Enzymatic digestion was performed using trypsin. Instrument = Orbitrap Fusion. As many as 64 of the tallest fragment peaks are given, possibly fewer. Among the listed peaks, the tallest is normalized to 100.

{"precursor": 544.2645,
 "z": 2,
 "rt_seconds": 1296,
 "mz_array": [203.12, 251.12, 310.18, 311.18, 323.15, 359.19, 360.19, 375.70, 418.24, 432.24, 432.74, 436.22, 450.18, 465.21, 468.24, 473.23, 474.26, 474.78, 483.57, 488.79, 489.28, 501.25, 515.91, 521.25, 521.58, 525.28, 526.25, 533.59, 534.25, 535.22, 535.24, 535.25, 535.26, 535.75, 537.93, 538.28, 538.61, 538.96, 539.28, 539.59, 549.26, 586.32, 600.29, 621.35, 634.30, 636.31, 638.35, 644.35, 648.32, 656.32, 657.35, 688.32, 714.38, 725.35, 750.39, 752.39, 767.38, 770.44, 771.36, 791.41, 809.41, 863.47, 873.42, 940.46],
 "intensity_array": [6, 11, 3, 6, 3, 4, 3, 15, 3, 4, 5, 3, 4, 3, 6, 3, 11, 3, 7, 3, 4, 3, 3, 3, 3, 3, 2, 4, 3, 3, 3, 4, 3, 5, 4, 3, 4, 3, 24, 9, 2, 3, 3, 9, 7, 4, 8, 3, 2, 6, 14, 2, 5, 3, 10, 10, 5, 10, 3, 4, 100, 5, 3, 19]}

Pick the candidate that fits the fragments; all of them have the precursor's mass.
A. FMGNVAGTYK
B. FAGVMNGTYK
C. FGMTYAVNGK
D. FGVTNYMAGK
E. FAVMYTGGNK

Answer: A
Matched b and y ions by option: 8 for A, 3 for B, 2 for C, 1 for D and 1 for E.

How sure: firm, 99%
Assigned peaks:
mz,ion
809.41,y8
539.28,y5
940.46,y9
251.12,a2
752.39,y7
638.35,y6
468.24,y4
535.75,parent-NH3++
791.41,y8-H2O
450.18,b4
310.18,y2
535.26,parent-H2O++